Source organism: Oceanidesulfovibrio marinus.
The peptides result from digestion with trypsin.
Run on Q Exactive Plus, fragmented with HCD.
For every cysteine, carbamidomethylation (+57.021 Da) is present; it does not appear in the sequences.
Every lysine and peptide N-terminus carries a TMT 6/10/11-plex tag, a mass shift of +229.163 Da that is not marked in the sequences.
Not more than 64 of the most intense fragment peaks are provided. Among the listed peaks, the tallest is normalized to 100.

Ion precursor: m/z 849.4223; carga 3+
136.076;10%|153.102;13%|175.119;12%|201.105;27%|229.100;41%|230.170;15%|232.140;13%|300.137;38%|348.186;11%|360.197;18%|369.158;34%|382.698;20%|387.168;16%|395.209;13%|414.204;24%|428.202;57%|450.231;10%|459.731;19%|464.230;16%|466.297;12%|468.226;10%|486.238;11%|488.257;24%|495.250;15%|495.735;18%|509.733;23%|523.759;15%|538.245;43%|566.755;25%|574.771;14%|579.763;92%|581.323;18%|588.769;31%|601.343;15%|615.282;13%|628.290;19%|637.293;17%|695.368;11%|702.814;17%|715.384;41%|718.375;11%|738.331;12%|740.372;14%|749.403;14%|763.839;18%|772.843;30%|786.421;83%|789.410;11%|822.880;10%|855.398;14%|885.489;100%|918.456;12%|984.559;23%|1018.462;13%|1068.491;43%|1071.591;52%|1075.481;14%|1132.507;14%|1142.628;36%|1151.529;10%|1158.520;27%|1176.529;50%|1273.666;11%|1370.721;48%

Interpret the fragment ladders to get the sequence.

A neutral mass of 2545.245 Da follows from the precursor at m/z 849.4223 with charge 3+.

y series, read from the C-terminus, starting from water plus a proton (19.018):
y1 175.119: +156.101 = R
y2 232.140: +57.021 = G
y3 360.197: +128.057 = Q
y4 488.257: +128.060 = Q
y5 601.343: +113.086 = L/I
y6 715.384: +114.041 = N
y7 786.421: +71.037 = A
y8 885.489: +99.068 = V
y9 984.559: +99.070 = V
y10 1071.591: +87.032 = S
y11 1142.628: +71.037 = A
y12 1273.666: +131.038 = M
y13 1370.721: +97.055 = P
Subtract the last y ion from the whole peptide (MH+): 1175.53 = a stretch that the mass alone does not identify

Start at 1.007 (a proton) and follow the b series from the N-terminus:
b2 466.297: +465.290 = a mass that would fit H + V, after taking off the terminal +229.16
b3 581.323: +115.026 = D
b4 695.368: +114.045 = N
b5 855.398: +160.030 = C(+57.02)
b6 1018.462: +163.064 = Y
b7 1075.481: +57.019 = G
b8 1176.529: +101.048 = T

The steps fix <gap 465.290>DNCYGTPMASVVANLQQGR, where a mass stands for residues that they leave open. Mass does not tell L from I, so L stands for either.

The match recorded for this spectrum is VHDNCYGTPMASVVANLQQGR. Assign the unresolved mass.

Gap 465.290 -> [+229.1629]-VH (465.290)
Peptide mass: 2545.237 Da (calculated).

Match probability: 0.99
Ions assigned:
136.076 imm. Y
175.119 y1
201.105 int(PM-CO)
229.100 int(PM)
230.170 whole tag
232.140 y2
300.137 int(PMA)
348.186 b4 2+
360.197 y3
387.168 int(GTPM)
428.202 b5 2+
466.297 b2
486.238 int(PMASV)
488.257 y4
509.733 b6 2+
538.245 b7 2+
579.763 b8-H2O 2+
581.323 b3
588.769 b8 2+
601.343 y5
628.290 b9-H2O 2+
637.293 b9 2+
695.368 b4
702.814 b10 2+
715.384 y6
738.331 b11 2+
772.843 b12-H2O 2+
786.421 y7
855.398 b5
885.489 y8
984.559 y9
1018.462 b6
1071.591 y10
1075.481 b7
1142.628 y11
1158.520 b8-H2O
1176.529 b8
1273.666 y12
1370.721 y13